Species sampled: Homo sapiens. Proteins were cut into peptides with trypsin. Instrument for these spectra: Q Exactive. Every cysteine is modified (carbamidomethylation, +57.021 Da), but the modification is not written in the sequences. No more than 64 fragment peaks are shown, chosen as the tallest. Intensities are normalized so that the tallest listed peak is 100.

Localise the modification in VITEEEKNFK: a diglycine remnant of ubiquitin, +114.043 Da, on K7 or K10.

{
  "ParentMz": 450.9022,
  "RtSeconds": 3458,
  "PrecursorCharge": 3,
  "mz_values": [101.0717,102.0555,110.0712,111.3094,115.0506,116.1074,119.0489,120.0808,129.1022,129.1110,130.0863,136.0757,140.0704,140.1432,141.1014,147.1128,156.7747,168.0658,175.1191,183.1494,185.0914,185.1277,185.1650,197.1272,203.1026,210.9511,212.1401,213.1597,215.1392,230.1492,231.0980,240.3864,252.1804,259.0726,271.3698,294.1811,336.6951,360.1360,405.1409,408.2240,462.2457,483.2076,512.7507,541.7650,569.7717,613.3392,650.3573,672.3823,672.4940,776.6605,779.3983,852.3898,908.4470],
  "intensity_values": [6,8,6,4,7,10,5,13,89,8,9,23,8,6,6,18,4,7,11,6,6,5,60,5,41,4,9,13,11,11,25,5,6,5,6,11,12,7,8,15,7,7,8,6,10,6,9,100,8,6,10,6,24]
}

Agreement with y1 at 147.1128 and y2 at 294.1811 is found for K7 but not for K10. The residue carrying it is K7: VITEEEK(+114.04)NFK.

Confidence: confident, 99%
Annotated peaks: 102.0555 Imm-E | 120.0808 Imm-F | 129.1022 y1-H2O | 130.0863 y1-NH3 | 147.1128 y1 | 185.1650 a2 | 213.1597 b2 | 294.1811 y2 | 408.2240 y3 | 569.7717 y8++ | 650.3573 y4 | 779.3983 y5 | 908.4470 y6